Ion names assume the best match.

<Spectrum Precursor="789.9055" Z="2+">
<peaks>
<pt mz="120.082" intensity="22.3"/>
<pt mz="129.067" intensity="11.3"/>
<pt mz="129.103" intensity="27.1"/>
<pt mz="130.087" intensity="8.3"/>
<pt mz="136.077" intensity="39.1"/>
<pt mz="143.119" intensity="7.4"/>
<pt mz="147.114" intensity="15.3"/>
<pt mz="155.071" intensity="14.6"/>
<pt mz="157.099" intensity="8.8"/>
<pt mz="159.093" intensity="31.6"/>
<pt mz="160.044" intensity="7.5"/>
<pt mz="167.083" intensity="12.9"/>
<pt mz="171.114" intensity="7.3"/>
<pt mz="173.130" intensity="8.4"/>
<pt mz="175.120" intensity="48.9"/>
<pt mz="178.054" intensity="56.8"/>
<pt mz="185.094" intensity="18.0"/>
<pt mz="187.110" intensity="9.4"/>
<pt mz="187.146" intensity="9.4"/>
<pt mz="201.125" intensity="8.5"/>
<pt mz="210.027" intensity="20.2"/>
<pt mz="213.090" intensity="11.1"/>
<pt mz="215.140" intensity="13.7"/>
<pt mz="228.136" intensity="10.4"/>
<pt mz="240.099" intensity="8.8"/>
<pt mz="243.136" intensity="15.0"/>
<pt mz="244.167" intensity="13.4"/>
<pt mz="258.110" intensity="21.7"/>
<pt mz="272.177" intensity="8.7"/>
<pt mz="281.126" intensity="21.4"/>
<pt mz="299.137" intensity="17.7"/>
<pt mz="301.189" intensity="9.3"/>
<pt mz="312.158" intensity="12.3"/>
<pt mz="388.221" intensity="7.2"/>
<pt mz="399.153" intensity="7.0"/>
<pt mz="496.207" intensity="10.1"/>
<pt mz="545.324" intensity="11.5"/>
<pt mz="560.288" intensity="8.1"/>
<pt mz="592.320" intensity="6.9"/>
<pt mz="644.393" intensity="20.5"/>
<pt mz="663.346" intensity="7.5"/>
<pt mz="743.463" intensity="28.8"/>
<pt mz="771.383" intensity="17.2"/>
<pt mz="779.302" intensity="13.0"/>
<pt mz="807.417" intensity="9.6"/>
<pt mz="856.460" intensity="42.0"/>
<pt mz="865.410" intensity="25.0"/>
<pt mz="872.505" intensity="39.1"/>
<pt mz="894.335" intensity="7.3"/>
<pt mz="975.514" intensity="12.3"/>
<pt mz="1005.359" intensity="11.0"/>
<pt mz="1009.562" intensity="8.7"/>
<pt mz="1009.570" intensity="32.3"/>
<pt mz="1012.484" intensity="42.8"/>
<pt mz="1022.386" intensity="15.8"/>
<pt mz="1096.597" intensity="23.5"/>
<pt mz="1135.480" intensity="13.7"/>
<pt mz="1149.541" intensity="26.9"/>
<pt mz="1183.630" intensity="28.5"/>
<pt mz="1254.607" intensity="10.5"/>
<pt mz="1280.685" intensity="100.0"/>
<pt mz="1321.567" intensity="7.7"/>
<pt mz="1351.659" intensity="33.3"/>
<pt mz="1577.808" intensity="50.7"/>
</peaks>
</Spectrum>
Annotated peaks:
1280.685 y11
175.120 y1
872.505 y7
159.093 imm. W
743.463 y6
1183.630 y10
1096.597 y9
281.126 b3-H2O
644.393 y5
185.094 b2
299.137 b3
167.083 b2-H2O
545.324 y4
157.099 a2
1009.562 y8
592.320 y10²⁺
Match: PSNPSSHEVVAWIR
Confidence in the match: 99%
Also possible: none
Calculated mass: 1577.7950 Da; Precursor mass error: +0.9 ppm; Cleavages seen: 10 of 13; Measured neutral mass: 1577.796 Da; Residues whose order the peaks leave open: P1-S2, A11-I13

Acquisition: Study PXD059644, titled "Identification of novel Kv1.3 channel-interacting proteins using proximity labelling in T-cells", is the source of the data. Sample: Homo sapiens. Conditions of this sample: strain: Jurkat clone E6-1; material: cells; medium: RPMI-1640 with 10% FBS. Protease for the digest: trypsin. The instrument used was Q Exactive. Multiply charged fragments may be listed at their singly charged m/z, since the data were charge-deconvoluted.